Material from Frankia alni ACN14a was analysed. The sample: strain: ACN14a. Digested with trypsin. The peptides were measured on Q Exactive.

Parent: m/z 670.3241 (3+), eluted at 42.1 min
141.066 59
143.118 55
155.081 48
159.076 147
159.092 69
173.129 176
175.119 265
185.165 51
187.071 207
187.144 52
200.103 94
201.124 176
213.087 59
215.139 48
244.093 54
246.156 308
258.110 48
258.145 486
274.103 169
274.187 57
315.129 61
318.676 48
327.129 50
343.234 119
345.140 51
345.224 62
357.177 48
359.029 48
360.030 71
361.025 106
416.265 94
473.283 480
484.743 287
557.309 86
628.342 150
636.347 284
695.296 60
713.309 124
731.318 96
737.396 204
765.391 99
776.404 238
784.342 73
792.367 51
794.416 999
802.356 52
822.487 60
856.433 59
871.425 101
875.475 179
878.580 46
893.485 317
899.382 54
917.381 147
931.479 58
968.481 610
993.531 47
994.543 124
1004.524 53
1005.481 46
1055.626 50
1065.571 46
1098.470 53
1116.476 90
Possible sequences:
- ADGTTDGLADAQVGTYGAVAR (prob. 99%)
Molecular formula: C83H133N25O33
Monoisotopic mass: 2007.9498 Da
Share of listed intensity explained: 64%
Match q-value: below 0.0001
Protein's organism: Frankia alni
Neutral mass: 2007.950 Da
Order not shown by the fragments: A1-D2, T5-L8, A11-Q12
Marked peaks:
y1 175.12
y2 246.16
y3 345.22
y4 416.27
y5 473.28
y6 636.35
y6^2 318.68
y7 737.40
y8 794.42
y9 893.49
b2 187.07
b3 244.09
b4 345.14
b8 731.32
b9 802.36
b10 917.38
b12 1116.48
y8-H2O 776.40
y9-H2O 875.48
y10-NH3 1004.52
b4-H2O 327.13
b8-H2O 713.31
b9-H2O 784.34
b10-H2O 899.38
b12-H2O 1098.47
a2 159.08
internal AQ 200.10
internal ADA 258.11
internal VGT 258.15
internal DGT 274.10
internal DAQ 315.13
internal DGLA 357.18